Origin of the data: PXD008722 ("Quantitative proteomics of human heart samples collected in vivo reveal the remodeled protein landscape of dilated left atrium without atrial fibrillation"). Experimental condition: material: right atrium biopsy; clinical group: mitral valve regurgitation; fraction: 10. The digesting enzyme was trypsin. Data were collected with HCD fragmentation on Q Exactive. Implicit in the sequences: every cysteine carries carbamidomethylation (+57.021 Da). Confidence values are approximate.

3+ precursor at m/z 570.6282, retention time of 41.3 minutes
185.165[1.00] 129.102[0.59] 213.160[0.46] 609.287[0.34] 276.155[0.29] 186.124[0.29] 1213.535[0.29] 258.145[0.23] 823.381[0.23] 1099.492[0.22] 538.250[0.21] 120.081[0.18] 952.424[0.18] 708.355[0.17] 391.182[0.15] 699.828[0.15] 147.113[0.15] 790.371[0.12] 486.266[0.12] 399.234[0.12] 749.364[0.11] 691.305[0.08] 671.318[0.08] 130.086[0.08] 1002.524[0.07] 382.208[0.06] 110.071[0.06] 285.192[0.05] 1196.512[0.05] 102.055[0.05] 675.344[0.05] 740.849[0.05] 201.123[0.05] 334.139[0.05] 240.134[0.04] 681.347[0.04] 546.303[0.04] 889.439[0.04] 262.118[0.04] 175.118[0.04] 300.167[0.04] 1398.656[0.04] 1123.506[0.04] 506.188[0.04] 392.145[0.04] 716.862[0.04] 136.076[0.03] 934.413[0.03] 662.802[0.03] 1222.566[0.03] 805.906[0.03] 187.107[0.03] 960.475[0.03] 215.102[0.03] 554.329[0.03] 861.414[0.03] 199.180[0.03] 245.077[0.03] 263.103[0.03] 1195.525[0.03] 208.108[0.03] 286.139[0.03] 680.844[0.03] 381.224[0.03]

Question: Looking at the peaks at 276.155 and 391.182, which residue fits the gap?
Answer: A difference of 115.027 is observed; it matches aspartate (D), residue mass 115.027.

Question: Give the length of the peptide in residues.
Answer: Peptide length = 15 residues.

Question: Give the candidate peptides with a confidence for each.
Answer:
- VLVGKNFEDVAFDEK	firm

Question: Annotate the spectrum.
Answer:
185.165 a2
129.102 y1-H2O
213.160 b2
609.287 y5
276.155 y2
186.124 int GK
1213.535 y10
258.145 y2-H2O
823.381 y7
1099.492 y9
538.250 y4
120.081 immonium F
952.424 y8
708.355 y6
391.182 y3
699.828 y12++
147.113 y1
399.234 int VGKN
749.364 y13++
671.318 y11++
130.086 y1-NH3
1002.524 b9
285.192 int VGK
1196.512 y10-NH3
102.055 immonium E
740.849 y13-NH3++
334.139 int AFD
262.118 int NF
300.167 int GKN
1398.656 y12
506.188 int NFED
392.145 int FED
934.413 y8-H2O
662.802 y11-NH3++
805.906 y14++
187.107 int DV-CO
215.102 int DV
245.077 int ED
263.103 int FD
1195.525 y10-H2O
286.139 int DVA

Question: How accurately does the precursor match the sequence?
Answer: Theoretical m/z 570.6297; mass error -2.6 ppm.

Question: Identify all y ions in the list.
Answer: y1, y2, y3, y4, y5, y6, y7, y8, y9, y10, y11, y12, y13 and y14.